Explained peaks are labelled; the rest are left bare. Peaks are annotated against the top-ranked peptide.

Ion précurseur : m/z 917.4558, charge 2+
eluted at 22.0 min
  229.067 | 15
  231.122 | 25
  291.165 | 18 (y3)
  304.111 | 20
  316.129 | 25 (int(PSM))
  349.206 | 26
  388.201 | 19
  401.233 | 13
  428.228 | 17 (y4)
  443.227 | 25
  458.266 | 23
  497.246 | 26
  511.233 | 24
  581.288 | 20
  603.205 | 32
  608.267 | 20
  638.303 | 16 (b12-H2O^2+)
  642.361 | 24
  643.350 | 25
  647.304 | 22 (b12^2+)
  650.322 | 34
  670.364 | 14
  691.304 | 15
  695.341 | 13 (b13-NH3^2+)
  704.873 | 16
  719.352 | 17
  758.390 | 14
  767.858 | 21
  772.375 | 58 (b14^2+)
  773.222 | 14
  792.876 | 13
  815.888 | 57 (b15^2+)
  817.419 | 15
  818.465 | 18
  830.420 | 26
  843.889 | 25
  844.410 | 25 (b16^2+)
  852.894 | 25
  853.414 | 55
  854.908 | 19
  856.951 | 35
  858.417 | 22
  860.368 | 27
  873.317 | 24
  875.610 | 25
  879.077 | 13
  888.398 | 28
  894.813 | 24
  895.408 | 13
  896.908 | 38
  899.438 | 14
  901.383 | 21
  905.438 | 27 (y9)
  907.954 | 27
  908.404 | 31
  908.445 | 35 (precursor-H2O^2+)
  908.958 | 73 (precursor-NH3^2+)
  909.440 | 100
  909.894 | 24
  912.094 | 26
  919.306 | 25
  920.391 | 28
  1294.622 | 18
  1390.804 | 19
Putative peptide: LNRPSMMVYGGSIHSGK
Confidence: 90%
PTMs: none
Formula: C78H128N24O23S2
Theoretical neutral mass: 1832.9026 Da
Share of listed intensity explained: 24%
Bond coverage: 6 of 16
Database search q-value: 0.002
Measured neutral mass: 1832.897 Da
Order not fixed by the main ion series: L1-V8, Y9-S12

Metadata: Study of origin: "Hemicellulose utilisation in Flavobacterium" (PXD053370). The sample derives from Flavobacterium sp. F52. Conditions of this sample: strain: DSM2064 (UW101); material: whole cells; medium: minimal A medium with xyloglucan. The protease here was trypsin. Acquired on Orbitrap Fusion.